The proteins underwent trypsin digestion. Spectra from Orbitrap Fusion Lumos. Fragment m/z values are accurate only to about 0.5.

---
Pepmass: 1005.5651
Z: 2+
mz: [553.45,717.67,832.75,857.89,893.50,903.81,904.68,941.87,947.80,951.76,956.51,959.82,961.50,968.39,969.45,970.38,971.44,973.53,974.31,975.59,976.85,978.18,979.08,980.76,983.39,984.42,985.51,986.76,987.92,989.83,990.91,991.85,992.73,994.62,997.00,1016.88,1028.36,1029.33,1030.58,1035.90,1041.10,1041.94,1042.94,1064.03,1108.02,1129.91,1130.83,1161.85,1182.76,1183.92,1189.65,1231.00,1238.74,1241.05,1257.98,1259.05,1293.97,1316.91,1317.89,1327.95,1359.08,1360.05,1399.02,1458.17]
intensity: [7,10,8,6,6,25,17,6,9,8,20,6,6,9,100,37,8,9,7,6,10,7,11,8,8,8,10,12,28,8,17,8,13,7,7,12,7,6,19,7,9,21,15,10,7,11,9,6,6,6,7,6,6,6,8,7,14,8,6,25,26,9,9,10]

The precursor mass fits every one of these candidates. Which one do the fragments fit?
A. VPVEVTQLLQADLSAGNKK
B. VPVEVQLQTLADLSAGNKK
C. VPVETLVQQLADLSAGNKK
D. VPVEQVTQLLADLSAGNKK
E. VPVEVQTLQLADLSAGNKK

D
Matched fragment ions of the b and y series: 9 for A, 11 for B, 9 for C, 14 for D and 11 for E.

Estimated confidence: 0.99
Annotation:
y13	1359.08
y9	903.81
y18^2	956.51
y9+i	904.68
b12	1293.97
y10	1016.88
y11	1129.91
y14	1458.17
b9-H2O	976.85
y7	717.67
y13+i	1360.05
y11+i	1130.83
y8	832.75
y12	1257.98
b10	1108.02
y12+i	1259.05
parent-H2O^2	997.00
b5	553.45
y12-NH3	1241.05
b11-NH3	1161.85